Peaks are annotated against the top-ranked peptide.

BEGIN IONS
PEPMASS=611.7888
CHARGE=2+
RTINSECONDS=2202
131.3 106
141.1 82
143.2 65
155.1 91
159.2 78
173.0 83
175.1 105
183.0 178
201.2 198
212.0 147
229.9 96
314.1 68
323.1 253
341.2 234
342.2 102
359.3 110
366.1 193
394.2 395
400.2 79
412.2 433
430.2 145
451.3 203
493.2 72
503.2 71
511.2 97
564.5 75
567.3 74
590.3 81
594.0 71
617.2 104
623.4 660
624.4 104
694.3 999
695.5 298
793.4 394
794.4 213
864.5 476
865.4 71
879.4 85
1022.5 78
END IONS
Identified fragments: y1+ at 175.1; y3+ at 451.3; y5+ at 623.4; y6+ at 694.3; y7+ at 793.4; y8+ at 864.5; y10+ at 1022.5; b2+ at 201.2; b4+ at 359.3; b5+ at 430.2; b2-H2O+ at 183.0; b4-H2O+ at 341.2; b5-H2O+ at 412.2; a2+ at 173.0; y5+ isotope at 624.4; y6+ isotope at 695.5; y7+ isotope at 794.4; y8+ isotope at 865.4
Best candidate: EAGTAVAGDFER, near certain, 99%
Elemental formula: C51H79N15O20; Matched intensity: 67%; Cleavages seen: 7 of 11; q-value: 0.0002; Stretches of unproven order: E1-A2, G3-T4, G8-D9, F10-E11

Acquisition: The material is from Methylorubrum extorquens PA1. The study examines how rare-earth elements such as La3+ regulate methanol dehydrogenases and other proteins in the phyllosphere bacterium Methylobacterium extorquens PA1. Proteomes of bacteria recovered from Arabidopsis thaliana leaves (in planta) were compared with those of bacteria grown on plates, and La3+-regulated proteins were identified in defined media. Sample details: strain: PA1; material: bacterial cells. Digestion: trypsin. Fragment spectra were generated by HCD and measured on Orbitrap Fusion. Fragment masses are of low resolution, good to about 0.5 m/z.